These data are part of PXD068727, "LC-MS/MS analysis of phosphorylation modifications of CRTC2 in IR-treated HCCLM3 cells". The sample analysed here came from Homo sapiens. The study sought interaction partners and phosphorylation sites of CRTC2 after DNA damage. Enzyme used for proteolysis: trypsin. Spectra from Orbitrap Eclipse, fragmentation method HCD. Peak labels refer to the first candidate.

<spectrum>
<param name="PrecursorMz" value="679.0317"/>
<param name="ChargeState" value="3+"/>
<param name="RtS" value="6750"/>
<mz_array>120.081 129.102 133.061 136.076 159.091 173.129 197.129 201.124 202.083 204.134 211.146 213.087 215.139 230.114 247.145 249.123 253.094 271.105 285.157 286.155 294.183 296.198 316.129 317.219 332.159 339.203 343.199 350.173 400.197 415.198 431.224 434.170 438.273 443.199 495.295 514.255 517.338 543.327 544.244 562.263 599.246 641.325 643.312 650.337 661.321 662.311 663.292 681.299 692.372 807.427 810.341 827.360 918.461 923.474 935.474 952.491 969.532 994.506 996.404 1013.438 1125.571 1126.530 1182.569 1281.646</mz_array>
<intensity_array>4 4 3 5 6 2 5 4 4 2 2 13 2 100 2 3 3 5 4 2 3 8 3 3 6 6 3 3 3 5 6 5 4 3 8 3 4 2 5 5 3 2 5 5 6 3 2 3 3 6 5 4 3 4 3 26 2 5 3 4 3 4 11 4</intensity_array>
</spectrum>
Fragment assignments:
ion	m/z
y(2)	204.134
y(3)	317.219
y(5)	517.338
y(8)	923.474
y(9)	994.506
y(11)	1182.569
y(12)	1281.646
y(12)++	641.325
b(2)	215.139
y(1)-H2O	129.102
y(19)-H2O++	952.491
b(2)-H2O	197.129
b(3)-H2O	296.198
internal VGQ	285.157
Suggested sequence: ITVVGVGQVGMAC[+119.0041]AISILGK - 40%